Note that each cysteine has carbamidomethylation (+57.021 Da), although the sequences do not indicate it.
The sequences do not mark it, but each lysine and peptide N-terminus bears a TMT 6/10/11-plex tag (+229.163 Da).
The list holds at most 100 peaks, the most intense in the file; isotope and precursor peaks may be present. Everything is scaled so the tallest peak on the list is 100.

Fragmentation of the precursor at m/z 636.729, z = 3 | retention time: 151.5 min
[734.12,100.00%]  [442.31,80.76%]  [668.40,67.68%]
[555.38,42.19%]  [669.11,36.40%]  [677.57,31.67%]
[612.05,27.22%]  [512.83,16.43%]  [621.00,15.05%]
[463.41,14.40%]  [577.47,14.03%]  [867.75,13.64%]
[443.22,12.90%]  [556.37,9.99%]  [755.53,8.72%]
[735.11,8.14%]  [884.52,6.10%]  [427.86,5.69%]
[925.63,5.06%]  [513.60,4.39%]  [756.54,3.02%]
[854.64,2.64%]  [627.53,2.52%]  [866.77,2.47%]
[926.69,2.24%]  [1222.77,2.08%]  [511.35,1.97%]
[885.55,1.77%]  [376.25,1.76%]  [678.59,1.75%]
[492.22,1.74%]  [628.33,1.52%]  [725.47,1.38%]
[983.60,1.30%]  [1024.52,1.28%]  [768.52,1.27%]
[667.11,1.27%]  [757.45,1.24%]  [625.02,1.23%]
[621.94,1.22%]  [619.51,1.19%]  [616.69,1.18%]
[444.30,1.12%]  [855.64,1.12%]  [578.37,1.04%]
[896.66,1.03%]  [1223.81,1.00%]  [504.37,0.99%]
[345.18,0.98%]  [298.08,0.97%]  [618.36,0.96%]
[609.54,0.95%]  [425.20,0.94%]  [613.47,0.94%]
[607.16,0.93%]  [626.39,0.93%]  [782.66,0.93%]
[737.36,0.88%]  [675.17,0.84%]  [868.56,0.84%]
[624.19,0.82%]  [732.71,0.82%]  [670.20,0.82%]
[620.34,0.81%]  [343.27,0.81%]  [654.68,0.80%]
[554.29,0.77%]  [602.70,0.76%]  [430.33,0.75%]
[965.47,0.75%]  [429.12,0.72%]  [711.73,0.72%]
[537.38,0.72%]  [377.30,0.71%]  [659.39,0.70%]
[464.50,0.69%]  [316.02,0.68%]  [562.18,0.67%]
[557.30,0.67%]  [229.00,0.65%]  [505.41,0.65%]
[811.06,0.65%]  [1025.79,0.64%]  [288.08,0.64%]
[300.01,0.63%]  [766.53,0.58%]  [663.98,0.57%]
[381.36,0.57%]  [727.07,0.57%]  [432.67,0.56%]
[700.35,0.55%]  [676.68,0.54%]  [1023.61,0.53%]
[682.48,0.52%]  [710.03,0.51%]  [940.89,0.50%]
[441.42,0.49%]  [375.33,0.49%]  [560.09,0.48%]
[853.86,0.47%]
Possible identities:
* ILGIEVAVESLLPGIR (near certain, 98%)
Formula: C85[13C]4H155N20[15N]O24
Theoretical neutral mass: 1907.1658 Da
Explained intensity: 80%
Taxon: Homo sapiens
Observed mass: 1907.165 Da
Order not shown by the fragments: I1-V6, E9-S10, P13-I15
Fragment ions: 427.86 = b(6)(2+), 442.31 = y(4), 443.22 = y(4) 13C, 463.41 = b(7)(2+), 512.83 = b(8)(2+), 555.38 = y(5), 556.37 = y(5) 13C, 577.47 = y(11)(2+) or b(9)(2+), 612.05 = b(10)-H2O(2+), 621.00 = b(10)(2+), 668.40 = y(6), 677.57 = b(11)(2+), 734.12 = b(12)(2+), 755.53 = y(7) or b(5), 854.64 = b(6), 855.64 = b(6) 13C, 867.75 = b(15)(2+), 884.52 = y(8), 885.55 = y(8) 13C, 925.63 = b(7), 926.69 = b(7) 13C, 1222.77 = b(10)-H2O, 1223.81 = b(10)-H2O 13C

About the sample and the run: The specimen is from Homo sapiens. The proteins had been digested by trypsin. The instrument in this experiment was Orbitrap Fusion; ions were fragmented by CID. The fragment scans are low resolution (about ±0.5 m/z).